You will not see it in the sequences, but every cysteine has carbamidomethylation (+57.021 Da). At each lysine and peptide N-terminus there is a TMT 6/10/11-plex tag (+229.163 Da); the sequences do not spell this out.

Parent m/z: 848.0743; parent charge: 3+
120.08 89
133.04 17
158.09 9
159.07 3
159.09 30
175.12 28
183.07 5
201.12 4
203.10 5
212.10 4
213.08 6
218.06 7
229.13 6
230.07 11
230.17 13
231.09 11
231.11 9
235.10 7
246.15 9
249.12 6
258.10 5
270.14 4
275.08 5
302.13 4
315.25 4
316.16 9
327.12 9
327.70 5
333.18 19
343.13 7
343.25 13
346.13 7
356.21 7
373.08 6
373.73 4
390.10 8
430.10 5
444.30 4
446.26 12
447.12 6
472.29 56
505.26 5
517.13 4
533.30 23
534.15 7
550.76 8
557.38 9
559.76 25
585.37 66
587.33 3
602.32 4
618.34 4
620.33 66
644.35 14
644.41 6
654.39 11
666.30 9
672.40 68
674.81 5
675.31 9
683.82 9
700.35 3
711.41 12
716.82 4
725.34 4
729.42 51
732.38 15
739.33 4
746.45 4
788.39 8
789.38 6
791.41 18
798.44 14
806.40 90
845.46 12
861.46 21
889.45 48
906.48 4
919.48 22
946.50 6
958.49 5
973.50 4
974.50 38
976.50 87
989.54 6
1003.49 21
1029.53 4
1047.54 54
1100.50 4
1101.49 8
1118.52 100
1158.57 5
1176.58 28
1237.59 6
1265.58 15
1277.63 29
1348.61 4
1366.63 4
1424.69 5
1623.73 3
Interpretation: LELSGCNDFTEAGLWSSLSAR
How sure: 0.99
Competing matches: none
Modifications: only the fixed ones; Formula: C107[13C]4H173N28[15N]O37S; Precursor mass error: -14.2 ppm; Share of listed intensity explained: 81%; Cleavages seen: 20 of 20; From protein: F-box/LRR-repeat protein 16 (Fbxl16, A2RT62); Location: 223-243; Organism: Mus musculus; Residues the ladder does not order: none
Ion assignments:
mz,ion
120.08,imm F
133.04,imm C(cam)
158.09,y1-NH3
159.07,internal SA
159.09,imm W
175.12,y1
201.12,internal LS
203.10,internal TE-CO
213.08,internal TE-H2O
218.06,internal GC
229.13,y2-NH3
230.07,internal ND
230.17,tag ion
231.09,internal TE
231.11,internal FT-H2O
246.15,y2
249.12,internal FT
258.10,internal EAG
275.08,internal CN
302.13,internal TEA
315.25,a1
316.16,y3-NH3
333.18,y3
343.25,b1
390.10,internal CND
444.30,a2
446.26,y4
447.12,internal GCND
472.29,b2
533.30,y5
557.38,a3
585.37,b3
602.32,y6-H2O
620.33,y6
644.41,a4
654.39,b4-H2O
672.40,b4
711.41,b5-H2O
729.42,b5
788.39,y7-H2O
789.38,y7-NH3
806.40,y7
861.46,a6
889.45,b6
919.48,y8
958.49,y9-H2O
976.50,y9
1003.49,b7
1029.53,y10-H2O
1047.54,y10
1101.49,b8-NH3
1118.52,b8
1158.57,y11-H2O
1176.58,y11
1237.59,a9
1265.58,b9
1277.63,y12
1348.61,b10-H2O
1366.63,b10
1424.69,y13
1623.73,b13

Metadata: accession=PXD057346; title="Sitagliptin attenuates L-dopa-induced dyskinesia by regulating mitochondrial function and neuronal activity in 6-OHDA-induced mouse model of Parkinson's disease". The sample was taken from Mus musculus. The sample: run type: fraction series; material: striatum; mixed conditions: vehicle + L-dopa and sitagliptin + L-dopa; fraction: fraction 05. The protease used was trypsin. Precursors were fragmented using HCD; instrument: Orbitrap Exploris 240.